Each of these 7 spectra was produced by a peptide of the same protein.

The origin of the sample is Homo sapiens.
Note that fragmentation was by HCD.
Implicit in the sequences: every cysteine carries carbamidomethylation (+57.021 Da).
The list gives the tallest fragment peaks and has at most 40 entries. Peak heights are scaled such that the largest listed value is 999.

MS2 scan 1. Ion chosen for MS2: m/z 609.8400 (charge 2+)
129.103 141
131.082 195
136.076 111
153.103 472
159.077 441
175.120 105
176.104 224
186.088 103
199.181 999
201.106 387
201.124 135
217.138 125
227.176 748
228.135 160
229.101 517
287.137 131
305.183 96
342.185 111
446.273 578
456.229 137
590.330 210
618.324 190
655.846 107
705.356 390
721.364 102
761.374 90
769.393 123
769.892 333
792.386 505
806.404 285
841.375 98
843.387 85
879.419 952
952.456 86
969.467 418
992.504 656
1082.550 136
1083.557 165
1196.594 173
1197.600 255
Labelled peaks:
ion	m/z
y(1)	175.120
y(4)	446.273
y(6)	618.324
y(7)	705.356
y(8)	792.386
y(9)	879.419
y(10)	992.504
b(2)	227.176
a(2)	199.181
internal GT-28	131.082
internal GT	159.077
internal LS	201.124
Proposed peptide: LLLSSSGDGTLR
Match confidence: almost certain

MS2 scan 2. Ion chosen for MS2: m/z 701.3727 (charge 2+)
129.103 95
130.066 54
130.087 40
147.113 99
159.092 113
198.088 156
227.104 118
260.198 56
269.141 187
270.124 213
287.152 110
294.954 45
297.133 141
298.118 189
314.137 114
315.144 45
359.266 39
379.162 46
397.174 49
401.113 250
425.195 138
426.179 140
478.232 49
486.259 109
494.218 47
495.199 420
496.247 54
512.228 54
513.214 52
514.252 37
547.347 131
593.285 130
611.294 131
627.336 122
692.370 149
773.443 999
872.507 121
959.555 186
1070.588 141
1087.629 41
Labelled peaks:
ion	m/z
y(1)	147.113
y(2)	260.198
y(3)	359.266
y(5)	547.347
y(7)	773.443
y(8)	872.507
y(9)	959.555
b(2)	315.144
y(1)-18	129.103
y(1)-17	130.087
y(10)-17	1070.588
b(2)-18	297.133
b(2)-17	298.118
b(3)-18	425.195
b(3)-17	426.179
b(4)-18	512.228
b(4)-17	513.214
b(5)-18	611.294
a(2)	287.152
parent-18^2	692.370
internal PE	227.104
internal PES	314.137
internal PESTV	514.252
internal PESTVL	627.336
imm(W)	159.092
Proposed peptide: QWQSVPESTVLK
Match confidence: almost certain

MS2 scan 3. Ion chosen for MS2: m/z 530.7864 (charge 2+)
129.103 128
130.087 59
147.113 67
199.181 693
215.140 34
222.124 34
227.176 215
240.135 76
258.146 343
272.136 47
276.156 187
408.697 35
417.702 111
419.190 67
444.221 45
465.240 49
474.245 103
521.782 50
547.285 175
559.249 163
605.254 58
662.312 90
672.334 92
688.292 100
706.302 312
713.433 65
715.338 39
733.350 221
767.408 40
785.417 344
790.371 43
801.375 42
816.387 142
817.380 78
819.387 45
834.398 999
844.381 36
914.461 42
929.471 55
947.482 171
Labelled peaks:
ion	m/z
y(1)	147.113
y(2)	276.156
y(4)	547.285
y(5)	662.312
y(6)	733.350
y(7)	834.398
y(7)^2	417.702
y(8)	947.482
y(8)^2	474.245
b(2)	227.176
b(7)	785.417
b(8)	914.461
y(1)-18	129.103
y(1)-17	130.087
y(2)-18	258.146
y(6)-18	715.338
y(7)-18	816.387
y(7)-18^2	408.697
y(8)-18	929.471
y(8)-18^2	465.240
b(7)-18	767.408
a(2)	199.181
parent-18^2	521.782
internal LT	215.140
internal DR	272.136
internal TADR	444.221
Proposed peptide: ILTADRDEK
Match confidence: almost certain

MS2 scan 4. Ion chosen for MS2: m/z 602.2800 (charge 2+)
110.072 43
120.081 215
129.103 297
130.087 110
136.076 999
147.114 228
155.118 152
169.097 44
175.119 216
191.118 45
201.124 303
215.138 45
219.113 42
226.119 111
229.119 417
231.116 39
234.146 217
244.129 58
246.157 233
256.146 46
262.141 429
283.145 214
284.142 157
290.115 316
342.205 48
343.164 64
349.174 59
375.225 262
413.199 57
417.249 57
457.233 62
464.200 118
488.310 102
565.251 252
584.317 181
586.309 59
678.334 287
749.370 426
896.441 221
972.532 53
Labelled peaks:
ion	m/z
y(1)	147.114
y(2)	234.146
y(3)	349.174
y(4)	464.200
y(5)	565.251
y(6)	678.334
y(7)	749.370
y(8)	896.441
y(1)-18	129.103
y(1)-17	130.087
b(3)-18	290.115
internal FA-28	191.118
internal LT	215.138
internal FA	219.113
imm(F)	120.081
imm(Y)	136.076
Proposed peptide: GSYFALTDDSK
Match confidence: almost certain

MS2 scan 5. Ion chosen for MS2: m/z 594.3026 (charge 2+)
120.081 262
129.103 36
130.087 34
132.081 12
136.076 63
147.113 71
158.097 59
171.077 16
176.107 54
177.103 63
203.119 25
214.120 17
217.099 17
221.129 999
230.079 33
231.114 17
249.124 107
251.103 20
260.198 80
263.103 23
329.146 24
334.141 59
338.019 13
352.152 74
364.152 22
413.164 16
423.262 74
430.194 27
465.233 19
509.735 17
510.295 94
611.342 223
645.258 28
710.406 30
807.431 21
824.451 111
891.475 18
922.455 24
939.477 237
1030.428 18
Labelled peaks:
ion	m/z
y(1)	147.113
y(2)	260.198
y(3)	423.262
y(4)	510.295
y(5)	611.342
y(6)	710.406
y(7)	824.451
y(8)	939.477
b(2)	249.124
b(3)	364.152
y(1)-18	129.103
y(1)-17	130.087
y(7)-17	807.431
y(8)-17	922.455
b(2)-18	231.114
a(2)	221.129
internal NV	214.120
internal DN	230.079
internal SY	251.103
internal FD	263.103
internal DNV	329.146
internal TSY-18	334.141
internal TSY	352.152
internal DNVT	430.194
internal TSYL	465.233
imm(F)	120.081
imm(Y)	136.076
Proposed peptide: TFDNVTSYLK
Match confidence: almost certain

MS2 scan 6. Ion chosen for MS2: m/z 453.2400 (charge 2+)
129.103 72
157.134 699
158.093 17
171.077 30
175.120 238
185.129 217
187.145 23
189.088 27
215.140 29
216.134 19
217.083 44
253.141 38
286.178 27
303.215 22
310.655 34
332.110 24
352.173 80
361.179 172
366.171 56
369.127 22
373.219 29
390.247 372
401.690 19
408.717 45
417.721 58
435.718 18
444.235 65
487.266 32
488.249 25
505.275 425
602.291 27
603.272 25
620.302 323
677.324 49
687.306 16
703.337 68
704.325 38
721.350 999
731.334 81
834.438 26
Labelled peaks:
ion	m/z
y(1)	175.120
y(2)	303.215
y(3)	390.247
y(4)	505.275
y(4)^2	253.141
y(5)	620.302
y(5)^2	310.655
y(6)	721.350
y(6)^2	361.179
y(7)	834.438
y(7)^2	417.721
b(2)	185.129
b(3)	286.178
y(1)-17	158.093
y(3)-17	373.219
y(4)-18	487.266
y(4)-17	488.249
y(5)-18	602.291
y(6)-18	703.337
y(6)-17	704.325
y(6)-18^2	352.173
y(7)-18^2	408.717
a(2)	157.134
parent-18^2	444.235
internal LT-28	187.145
internal TD-28	189.088
internal LT	215.140
internal SK	216.134
internal TD	217.083
internal TDD	332.110
Proposed peptide: ALTDDSKR
Match confidence: almost certain

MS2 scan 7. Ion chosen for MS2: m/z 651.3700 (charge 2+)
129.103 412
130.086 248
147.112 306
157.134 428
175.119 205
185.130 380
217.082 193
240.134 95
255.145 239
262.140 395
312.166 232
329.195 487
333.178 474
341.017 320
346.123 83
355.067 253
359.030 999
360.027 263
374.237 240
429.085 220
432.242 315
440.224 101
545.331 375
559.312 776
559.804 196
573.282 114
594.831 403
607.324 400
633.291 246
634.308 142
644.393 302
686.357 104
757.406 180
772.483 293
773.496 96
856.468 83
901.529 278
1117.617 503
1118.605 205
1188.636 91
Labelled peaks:
ion	m/z
y(1)	147.112
y(2)	262.140
y(3)	333.178
y(4)	432.242
y(5)	545.331
y(6)	644.393
y(7)	772.483
y(8)	901.529
y(10)	1117.617
y(10)^2	559.312
y(11)	1188.636
y(11)^2	594.831
b(2)	185.130
b(7)	757.406
y(1)-18	129.103
y(1)-17	130.086
a(2)	157.134
internal SE	217.082
internal SEE	346.123
Proposed peptide: IASEEKVLVADK
Match confidence: almost certain

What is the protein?
tRNA (guanine-N(7)-)-methyltransferase non-catalytic subunit WDR4 (WDR4, P57081).

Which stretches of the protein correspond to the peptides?
GSYFALTDDSK (73-83), ALTDDSKR (77-84), IASEEKVLVADK (111-122), ILTADRDEK (160-168), LLLSSSGDGTLR (203-214), QWQSVPESTVLK (323-334), TFDNVTSYLK (364-373).

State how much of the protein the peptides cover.
16%, that is 67 of 412 residues.